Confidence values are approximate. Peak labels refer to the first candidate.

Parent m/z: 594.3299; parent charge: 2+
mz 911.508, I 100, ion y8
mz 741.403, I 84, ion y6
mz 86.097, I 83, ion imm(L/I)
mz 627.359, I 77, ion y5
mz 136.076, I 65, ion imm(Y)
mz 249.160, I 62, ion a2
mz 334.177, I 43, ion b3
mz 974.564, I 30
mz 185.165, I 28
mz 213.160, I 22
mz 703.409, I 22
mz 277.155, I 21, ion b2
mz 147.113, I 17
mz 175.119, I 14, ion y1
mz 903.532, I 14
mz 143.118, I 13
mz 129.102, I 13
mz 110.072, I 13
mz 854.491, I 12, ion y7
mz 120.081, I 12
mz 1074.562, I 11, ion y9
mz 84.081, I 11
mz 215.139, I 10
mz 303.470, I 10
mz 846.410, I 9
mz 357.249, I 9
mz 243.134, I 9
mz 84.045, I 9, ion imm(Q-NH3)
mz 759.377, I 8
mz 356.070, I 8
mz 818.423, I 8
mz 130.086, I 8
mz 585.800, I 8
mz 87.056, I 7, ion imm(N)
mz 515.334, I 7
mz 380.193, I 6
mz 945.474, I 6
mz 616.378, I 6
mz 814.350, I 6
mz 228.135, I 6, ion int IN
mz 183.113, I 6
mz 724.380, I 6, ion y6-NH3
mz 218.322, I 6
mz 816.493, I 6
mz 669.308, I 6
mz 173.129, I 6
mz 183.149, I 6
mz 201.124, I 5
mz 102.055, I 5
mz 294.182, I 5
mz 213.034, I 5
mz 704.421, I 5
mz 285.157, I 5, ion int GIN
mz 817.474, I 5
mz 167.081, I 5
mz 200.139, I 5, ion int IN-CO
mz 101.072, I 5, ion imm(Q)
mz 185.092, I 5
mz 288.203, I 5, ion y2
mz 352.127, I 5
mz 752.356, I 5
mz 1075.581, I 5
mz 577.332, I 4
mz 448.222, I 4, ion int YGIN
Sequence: LYGINPNQLR, 0.99
Modified residues: none
Precursor error: -0.5 ppm
Intensity explained: 61%
Bond coverage: 7 of 9
Source protein: m7GpppX diphosphatase (Dcps, Q9VNH5)
Protein positions: 235-244
Taxon: Drosophila melanogaster
Precursor neutral mass: 1186.645 Da
Likely interfering peptide: VLASLSTGVIAR/2 at m/z 593.86, with b2 213.160, y5 515.334, y6 616.378, y7 703.409, y8 816.493, y9 903.532, y10 974.564

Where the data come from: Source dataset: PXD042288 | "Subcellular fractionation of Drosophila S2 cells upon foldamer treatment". The sample derives from Drosophila melanogaster. Digest: trypsin. Recorded with HCD fragmentation (instrument: Q Exactive HF).